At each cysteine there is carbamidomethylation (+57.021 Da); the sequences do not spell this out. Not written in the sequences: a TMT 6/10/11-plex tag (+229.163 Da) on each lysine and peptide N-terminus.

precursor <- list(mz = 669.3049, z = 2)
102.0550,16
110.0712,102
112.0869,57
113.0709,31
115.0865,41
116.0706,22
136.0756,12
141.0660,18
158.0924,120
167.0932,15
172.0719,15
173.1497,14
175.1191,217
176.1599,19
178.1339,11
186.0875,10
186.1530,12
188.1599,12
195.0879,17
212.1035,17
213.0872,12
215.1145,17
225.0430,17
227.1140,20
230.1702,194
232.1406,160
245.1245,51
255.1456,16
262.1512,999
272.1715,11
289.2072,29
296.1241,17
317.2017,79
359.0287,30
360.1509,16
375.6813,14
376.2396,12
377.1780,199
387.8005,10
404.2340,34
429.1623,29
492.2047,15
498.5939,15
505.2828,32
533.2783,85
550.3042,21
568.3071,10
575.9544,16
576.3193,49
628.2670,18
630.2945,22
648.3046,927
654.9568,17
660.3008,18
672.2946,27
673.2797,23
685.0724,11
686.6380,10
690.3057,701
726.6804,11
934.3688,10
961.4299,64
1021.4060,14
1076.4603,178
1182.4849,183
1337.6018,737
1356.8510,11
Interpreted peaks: [(262.1512, "y2"), (648.3046, "b4"), (1337.6018, "precursor"), (690.3057, "y6"), (175.1191, "y1"), (377.1780, "y3"), (230.1702, "whole tag"), (1076.4603, "b8"), (158.0924, "y1-NH3"), (533.2783, "b3"), (317.2017, "b1"), (961.4299, "b7"), (112.0869, "immonium R-NH3"), (245.1245, "y2-NH3"), (404.2340, "b2"), (505.2828, "a3"), (289.2072, "a1"), (429.1623, "SEDP internal"), (672.2946, "y6-H2O"), (673.2797, "y6-NH3"), (630.2945, "b4-H2O"), (660.3008, "precursor-H2O++"), (360.1509, "y3-NH3"), (102.0550, "immonium E"), (492.2047, "y4"), (1021.4060, "y9"), (213.0872, "DP internal"), (376.2396, "a2"), (934.3688, "y8")]
Best hit: SSEDPTDDSR
Conf.: 99%
Molecular formula: C49[13C]4H85N14[15N]O25 | Calculated mass: 1336.5946 Da | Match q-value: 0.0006 | Observed mass: 1336.595 Da

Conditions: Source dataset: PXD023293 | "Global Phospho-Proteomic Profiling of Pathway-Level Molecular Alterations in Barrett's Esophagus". The sample was obtained from Homo sapiens. The sample: material: esophageal biopsy; multiplexed: Barrett's esophagus, paired adjacent normal and non-Barrett's control biopsies. The proteins had been digested by trypsin. These spectra were measured on Q Exactive HF-X. Fragment m/z values are singly charged equivalents where a charge could be assigned, and as recorded otherwise.